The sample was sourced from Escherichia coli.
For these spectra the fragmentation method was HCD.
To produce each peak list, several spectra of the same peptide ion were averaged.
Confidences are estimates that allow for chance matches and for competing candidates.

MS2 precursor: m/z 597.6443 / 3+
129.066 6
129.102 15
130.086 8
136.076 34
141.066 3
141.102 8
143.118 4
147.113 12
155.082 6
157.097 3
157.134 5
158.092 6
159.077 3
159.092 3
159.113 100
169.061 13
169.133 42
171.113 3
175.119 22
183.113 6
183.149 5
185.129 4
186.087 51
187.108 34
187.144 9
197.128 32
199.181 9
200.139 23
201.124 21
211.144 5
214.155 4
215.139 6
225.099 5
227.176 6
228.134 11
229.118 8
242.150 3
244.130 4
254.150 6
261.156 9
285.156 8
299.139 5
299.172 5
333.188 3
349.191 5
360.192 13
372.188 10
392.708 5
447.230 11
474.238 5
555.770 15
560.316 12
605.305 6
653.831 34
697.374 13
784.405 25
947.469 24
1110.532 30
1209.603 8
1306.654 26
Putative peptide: SVGQIPVYYSHLNTGR
Chance of being right: 99%
Mods: none | Molecular formula: C80H123N23O24 | Share of listed intensity explained: 81% | Bond coverage: 13 of 15 | Protein's organism: Escherichia coli
Peaks accounted for: [(159.113, "a2"), (186.087, "internal GQ"), (169.133, "internal PV-28"), (136.076, "Y immonium"), (187.108, "b2"), (653.831, "y11^2+"), (197.128, "internal PV"), (1110.532, "y9"), (1306.654, "y11"), (784.405, "y7"), (947.469, "y8"), (200.139, "internal LN-28"), (175.119, "y1"), (555.770, "y9^2+"), (129.102, "internal VG-28"), (697.374, "y6"), (360.192, "internal PVY"), (560.316, "y5"), (228.134, "internal LN"), (447.230, "y4"), (372.188, "b4"), (1209.603, "y10"), (285.156, "internal VGQ"), (158.092, "y1-17"), (605.305, "y10^2+"), (225.099, "internal SH"), (299.172, "internal GQI"), (211.144, "internal IP"), (474.238, "y8^2+"), (183.149, "internal IP-28"), (392.708, "y7^2+"), (349.191, "y6^2+"), (214.155, "internal QI-28"), (244.130, "b3"), (333.188, "y3"), (157.097, "internal VG"), (141.066, "internal TG-18"), (159.077, "internal TG"), (242.150, "internal QI")]